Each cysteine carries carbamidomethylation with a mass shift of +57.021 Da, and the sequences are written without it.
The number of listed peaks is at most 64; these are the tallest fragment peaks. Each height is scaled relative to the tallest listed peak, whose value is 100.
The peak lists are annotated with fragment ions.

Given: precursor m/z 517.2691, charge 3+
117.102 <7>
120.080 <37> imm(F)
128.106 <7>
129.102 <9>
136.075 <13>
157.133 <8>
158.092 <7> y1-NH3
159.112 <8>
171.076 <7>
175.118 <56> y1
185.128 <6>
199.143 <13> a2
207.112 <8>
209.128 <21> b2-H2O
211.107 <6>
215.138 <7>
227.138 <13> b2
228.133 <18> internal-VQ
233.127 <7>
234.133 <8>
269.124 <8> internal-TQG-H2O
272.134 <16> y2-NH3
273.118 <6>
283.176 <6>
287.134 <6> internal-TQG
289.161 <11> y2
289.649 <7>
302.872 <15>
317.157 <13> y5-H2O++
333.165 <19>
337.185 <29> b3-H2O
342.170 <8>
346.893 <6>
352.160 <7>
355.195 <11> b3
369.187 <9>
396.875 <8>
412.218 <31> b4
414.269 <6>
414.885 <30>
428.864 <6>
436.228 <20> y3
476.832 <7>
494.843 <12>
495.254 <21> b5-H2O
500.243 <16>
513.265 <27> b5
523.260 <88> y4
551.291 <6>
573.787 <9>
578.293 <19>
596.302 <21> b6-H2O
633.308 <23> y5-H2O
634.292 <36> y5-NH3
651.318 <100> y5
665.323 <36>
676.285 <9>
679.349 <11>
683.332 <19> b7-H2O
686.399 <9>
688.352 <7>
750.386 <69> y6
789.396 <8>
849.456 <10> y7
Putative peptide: (+26.02)-VTQGTTSVVQSFNR [90%]
Modified residues: an acetaldehyde adduct on the N-terminus
Theoretical neutral mass: 1548.7896 Da
Bonds covered: 11 of 13
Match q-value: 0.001
Neutral mass: 1548.785 Da
Order not shown by the fragments: V1-T2, T6-S7

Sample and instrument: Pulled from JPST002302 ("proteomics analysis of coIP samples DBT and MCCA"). Species sampled: Mus musculus. Sample details: genotype: wild type; treatment: anti-DBT antibody pull-down. For digestion, trypsin was used. Recorded with HCD fragmentation (instrument: Q Exactive).